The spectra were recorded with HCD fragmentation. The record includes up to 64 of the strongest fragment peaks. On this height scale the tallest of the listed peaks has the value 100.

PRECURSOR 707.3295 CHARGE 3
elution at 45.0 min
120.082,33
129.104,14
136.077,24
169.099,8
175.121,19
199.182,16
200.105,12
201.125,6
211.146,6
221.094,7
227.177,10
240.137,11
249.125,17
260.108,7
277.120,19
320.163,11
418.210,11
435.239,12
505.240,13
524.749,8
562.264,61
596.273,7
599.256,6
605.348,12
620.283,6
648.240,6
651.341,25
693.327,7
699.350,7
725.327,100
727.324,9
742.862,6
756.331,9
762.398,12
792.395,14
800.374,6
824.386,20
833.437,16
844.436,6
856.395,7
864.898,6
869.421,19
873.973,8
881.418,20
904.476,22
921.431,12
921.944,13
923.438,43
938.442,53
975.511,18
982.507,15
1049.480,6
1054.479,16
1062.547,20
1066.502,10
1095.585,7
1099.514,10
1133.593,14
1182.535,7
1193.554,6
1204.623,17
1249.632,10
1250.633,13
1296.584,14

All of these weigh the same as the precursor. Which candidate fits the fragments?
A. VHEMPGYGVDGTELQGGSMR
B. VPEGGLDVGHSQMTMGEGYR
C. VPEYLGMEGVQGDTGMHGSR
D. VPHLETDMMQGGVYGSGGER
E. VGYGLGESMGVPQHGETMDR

VPHLETDMMQGGVYGSGGER, listed as D. Per candidate, the matched b and y ions number 1 for A, 2 for B, 1 for C, 14 for D and 2 for E.

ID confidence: 0.99
Assigned peaks: 725.33 is y7; 562.26 is y6; 938.44 is y10; 923.44 is b8; 136.08 is Imm-Y; 881.42 is y9; 175.12 is y1; 1054.48 is b9; 792.40 is b7; 1296.58 is b12; 505.24 is y5; 320.16 is GVY internal; 418.21 is y4; 1066.50 is y11; 524.75 is y11-H2O++; 221.09 is YG internal; 693.33 is PHLETD internal; 1182.54 is b10; 260.11 is MQ internal; 620.28 is b11++; 1049.48 is y11-NH3